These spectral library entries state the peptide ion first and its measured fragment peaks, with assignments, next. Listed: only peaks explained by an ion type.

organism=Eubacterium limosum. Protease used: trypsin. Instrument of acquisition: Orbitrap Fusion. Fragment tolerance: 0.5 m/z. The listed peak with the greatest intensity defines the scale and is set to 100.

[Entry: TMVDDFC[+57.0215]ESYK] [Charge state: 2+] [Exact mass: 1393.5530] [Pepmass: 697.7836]
mz[1162.6]=100 [y9+]  mz[1063.5]=68 [y8+]  mz[1163.5]=47 [y9+ iso1]
mz[582.0]=36 [y9++]  mz[688.6]=29 [parent-H2O++]  mz[1064.5]=28 [y8+ iso1]
mz[948.4]=20 [y7+]  mz[233.1]=18 [b2+]  mz[686.3]=17 [y5+]
mz[833.4]=14 [y6+]  mz[526.2]=10 [y4+]  mz[332.2]=9 [b3+]
mz[949.4]=8 [y7+ iso1]  mz[397.3]=7 [y3+]  mz[205.2]=7 [a2+]
mz[562.3]=7 [b5+]  mz[647.5]=7 [y10++]  mz[834.4]=6 [y6+ iso1]
mz[687.4]=5 [y5+ iso1]  mz[447.3]=5 [b4+]  mz[1248.6]=4 [b10+]
mz[998.4]=3 [b8+]  mz[544.3]=3 [b5-H2O+]  mz[310.2]=3 [y2+]
mz[999.5]=3 [b8+ iso1]  mz[563.2]=2 [b5+ iso1]  mz[709.3]=2 [b6+]
mz[869.3]=2 [b7+]
Estimated probability: 0.99

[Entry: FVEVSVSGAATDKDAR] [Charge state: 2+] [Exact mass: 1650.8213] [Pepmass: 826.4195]
mz[1406.8]=100 [b14+]  mz[991.5]=96 [y10+]  mz[1177.6]=62 [y12+]
mz[904.5]=57 [y9+]  mz[1407.8]=42 [b14+ iso1]  mz[776.6]=35 [y7+]
mz[703.5]=32 [y14++]  mz[639.0]=31 [y13++]  mz[246.2]=26 [y2+]
mz[1090.6]=24 [y11+]  mz[992.6]=23 [y10+ iso1]  mz[817.5]=23 [parent-H2O++]
mz[544.2]=20 [b5-H2O+]  mz[905.5]=17 [y9+ iso1]  mz[489.3]=16 [y4+]
mz[847.5]=16 [y8+]  mz[705.4]=12 [y6+]  mz[376.3]=12 [b3+]
mz[589.4]=11 [y12++]  mz[1091.5]=11 [y11+ iso1]  mz[1178.7]=11 [y12+ iso1]
mz[1388.7]=9 [b14-H2O+ or y14-NH3+]  mz[604.4]=8 [y5+]  mz[1276.8]=7 [y13+]
mz[1160.6]=7 [y12-NH3+]  mz[475.3]=7 [b4+]  mz[929.5]=6 [b10-H2O+]
mz[562.2]=6 [b5+]  mz[706.4]=5 [y6+ iso1]  mz[633.5]=5 [a6+]
mz[1477.9]=5 [b15+]  mz[1277.9]=5 [y13+ iso1]  mz[661.4]=5 [b6+]
Estimated probability: 0.99

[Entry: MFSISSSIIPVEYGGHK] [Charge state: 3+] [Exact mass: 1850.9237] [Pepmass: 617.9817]
mz[787.8]=100 [y15++]  mz[861.2]=19 [y16++]  mz[519.5]=18 [y15-H2O+++]
mz[687.4]=16 [y13++]  mz[886.5]=11 [y8+]  mz[443.9]=10 [y8++]
mz[279.1]=9 [b2+]  mz[251.2]=8 [a2+]  mz[778.4]=7 [y15-H2O++]
mz[887.5]=6 [y8+ iso1]  mz[644.1]=5 [y12++]  mz[744.0]=5 [y14++]
mz[461.3]=3 [b4-H2O+]  mz[835.4]=3 [b8-H2O+]  mz[600.6]=2 [y11++]
mz[366.2]=2 [b3+]  mz[999.6]=2 [y9+]  mz[836.4]=1 [b8-H2O+ iso1]
mz[1000.6]=1 [y9+ iso1]
Estimated probability: 0.99